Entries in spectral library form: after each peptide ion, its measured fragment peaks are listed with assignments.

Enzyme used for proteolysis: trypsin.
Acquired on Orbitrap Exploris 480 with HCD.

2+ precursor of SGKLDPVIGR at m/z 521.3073
101.071 <83>
102.055 <63>
104.053 <73>
110.071 <51>
113.071 <26>
115.087 <23>
120.081 <47>
128.107 <23>
129.102 <999>
130.087 <40>
131.081 <20>
136.076 <77>
143.117 <21>
147.113 <75>
155.118 <27>
157.133 <228>
159.076 <23>
173.128 <517>
175.119 <107> y1
180.102 <66>
185.128 <111>
186.123 <102>
189.087 <20>
197.128 <27>
200.139 <29>
201.123 <88>
215.139 <22>
225.098 <28>
230.081 <33>
230.149 <22>
232.140 <52> y2
261.126 <22>
273.156 <110> b3
316.176 <97>
357.213 <24> int(KLD)
360.236 <53>
361.197 <169>
362.206 <21>
368.230 <81> b4-18
381.710 <33>
386.240 <169> b4
397.668 <67>
420.663 <21>
429.667 <70>
433.707 <20>
436.752 <22>
449.280 <91> y8(2+)
464.735 <22>
475.262 <55>
477.789 <45> y9(2+)
486.210 <22>
488.737 <22>
489.729 <35>
501.267 <198> b5
512.305 <31> p-18(2+)
515.290 <20>
515.616 <37>
515.948 <24>
537.277 <21>
540.320 <22>
541.346 <731> y5
546.772 <20>
558.325 <80>
588.347 <35>
595.299 <56>
615.297 <32>
623.809 <318>
627.317 <26>
631.342 <47>
647.292 <71>
654.273 <20>
656.373 <326> y6
663.288 <66>
671.416 <35>
672.304 <27>
672.812 <53>
675.379 <47>
681.322 <366>
687.365 <31>
689.346 <45>
711.291 <132>
717.389 <39>
727.282 <90>
730.327 <44>
730.858 <21>
731.321 <25>
733.414 <34>
756.359 <52>
762.411 <115>
769.457 <326> y7
780.360 <70>
794.328 <143>
800.454 <39>
811.399 <58>
858.324 <132>
886.419 <40>
891.453 <109>
927.394 <20>
1001.446 <55>
1004.535 <54>
Probability correct: 0.99